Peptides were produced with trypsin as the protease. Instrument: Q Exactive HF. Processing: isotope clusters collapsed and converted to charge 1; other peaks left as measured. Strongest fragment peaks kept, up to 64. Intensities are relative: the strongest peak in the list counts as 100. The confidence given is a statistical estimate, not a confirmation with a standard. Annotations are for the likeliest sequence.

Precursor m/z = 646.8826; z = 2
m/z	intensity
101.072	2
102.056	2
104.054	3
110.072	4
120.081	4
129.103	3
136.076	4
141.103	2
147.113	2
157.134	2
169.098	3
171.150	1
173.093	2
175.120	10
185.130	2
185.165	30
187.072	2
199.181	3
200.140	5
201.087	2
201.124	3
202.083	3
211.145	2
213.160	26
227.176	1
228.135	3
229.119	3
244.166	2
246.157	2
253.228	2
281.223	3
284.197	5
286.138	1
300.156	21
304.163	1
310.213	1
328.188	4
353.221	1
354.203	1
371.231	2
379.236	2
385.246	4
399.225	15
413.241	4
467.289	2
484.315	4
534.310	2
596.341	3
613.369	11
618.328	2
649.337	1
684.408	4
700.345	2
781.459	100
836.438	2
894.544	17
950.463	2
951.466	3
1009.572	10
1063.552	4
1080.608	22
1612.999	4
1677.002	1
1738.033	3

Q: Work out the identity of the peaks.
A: imm(E) = 102.056; internal PA-CO = 141.103; internal LA-CO = 157.134; internal PA = 169.098; y1 = 175.120; internal LA = 185.130; a2 = 185.165; internal AD = 187.072; internal DL-CO = 201.124; internal LP = 211.145; b2 = 213.160; internal DL = 229.119; b3 = 284.197; internal LAD = 300.156; y2 = 304.163; internal PIV = 310.213; a4 = 371.231; internal LPAP = 379.236; b4 = 399.225; internal LADL = 413.241; y5-NH3 = 596.341; y5 = 613.369; y6 = 684.408; y7 = 781.459; y8 = 894.544; y9 = 1009.572; y10 = 1080.608

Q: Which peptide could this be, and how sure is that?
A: VLADLPAPIVER
Est. probability: 0.99